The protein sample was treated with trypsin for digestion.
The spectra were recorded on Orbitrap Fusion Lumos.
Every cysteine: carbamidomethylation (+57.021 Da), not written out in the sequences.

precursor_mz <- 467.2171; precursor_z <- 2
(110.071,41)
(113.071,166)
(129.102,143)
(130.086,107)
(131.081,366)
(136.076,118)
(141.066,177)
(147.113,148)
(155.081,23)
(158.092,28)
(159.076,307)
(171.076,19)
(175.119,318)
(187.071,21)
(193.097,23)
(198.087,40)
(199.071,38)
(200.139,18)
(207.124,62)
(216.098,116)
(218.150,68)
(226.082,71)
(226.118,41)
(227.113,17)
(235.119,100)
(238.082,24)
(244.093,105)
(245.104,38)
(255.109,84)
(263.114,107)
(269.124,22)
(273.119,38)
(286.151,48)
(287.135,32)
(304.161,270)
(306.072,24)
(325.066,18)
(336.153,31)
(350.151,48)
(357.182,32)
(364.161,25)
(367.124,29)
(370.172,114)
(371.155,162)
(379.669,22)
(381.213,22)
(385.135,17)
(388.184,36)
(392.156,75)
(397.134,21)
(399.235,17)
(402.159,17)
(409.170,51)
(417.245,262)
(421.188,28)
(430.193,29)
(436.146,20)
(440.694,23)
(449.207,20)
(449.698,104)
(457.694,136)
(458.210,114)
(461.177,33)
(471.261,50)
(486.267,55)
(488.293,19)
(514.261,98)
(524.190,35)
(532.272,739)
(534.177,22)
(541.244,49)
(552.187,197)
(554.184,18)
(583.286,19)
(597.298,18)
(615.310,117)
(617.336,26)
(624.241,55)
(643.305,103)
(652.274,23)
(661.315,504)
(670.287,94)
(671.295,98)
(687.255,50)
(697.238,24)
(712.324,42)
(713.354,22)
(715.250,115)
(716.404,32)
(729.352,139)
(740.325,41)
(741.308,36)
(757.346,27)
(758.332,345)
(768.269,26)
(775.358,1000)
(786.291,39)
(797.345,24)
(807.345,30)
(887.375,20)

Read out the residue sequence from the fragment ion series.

The precursor, m/z 467.2171 with charge state 2+, has neutral mass 932.420 Da.

Here is the y series, read from the C-terminus and starting from water plus a proton (19.018):
y1 175.119: +156.101 = R
y2 304.161: +129.042 = E
y3 417.245: +113.084 = L/I
y4 532.272: +115.027 = a gap consistent with D
y5 661.315: +129.043 = E
y6 775.358: +114.043 = N
Final y -> MH+: 158.07 = perhaps A + S, or G + T (order unknown)

Take a proton (1.007) as the start and read the b series from the N-terminus:
b2 159.076: +158.069 = perhaps A + S, or G + T (order unknown)
b3 273.119: +114.043 = N
b4 402.159: +129.040 = E

Partial sequence: (158.069 Da)NE(115.027 Da)LER. Leu and Ile weigh the same, so both are written L.

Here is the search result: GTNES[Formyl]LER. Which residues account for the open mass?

The gap of 158.069 is GT, calculated 158.069.
The gap of 115.027 is S[Formyl], calculated 115.027.
Peptide mass: 932.420 Da (calculated).

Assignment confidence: probable
Explained peaks: {"775.358": "y6", "532.272": "y4", "661.315": "y5", "131.081": "a2", "758.332": "y6-NH3", "175.119": "y1", "159.076": "b2", "304.161": "y2", "417.245": "y3", "141.066": "b2-H2O", "216.098": "int. TN", "458.210": "parent-H2O^2", "244.093": "int. NE", "643.305": "y5-H2O", "514.261": "y4-H2O", "255.109": "b3-H2O", "226.082": "int. NE-H2O", "286.151": "y2-H2O", "198.087": "int. TN-H2O", "273.119": "b3", "388.184": "y6^2", "741.308": "b7-H2O", "287.135": "y2-NH3", "430.193": "y7-NH3^2", "158.092": "y1-NH3", "757.346": "y6-H2O", "379.669": "y6-NH3^2", "385.135": "b4-NH3", "399.235": "y3-H2O", "402.159": "b4"}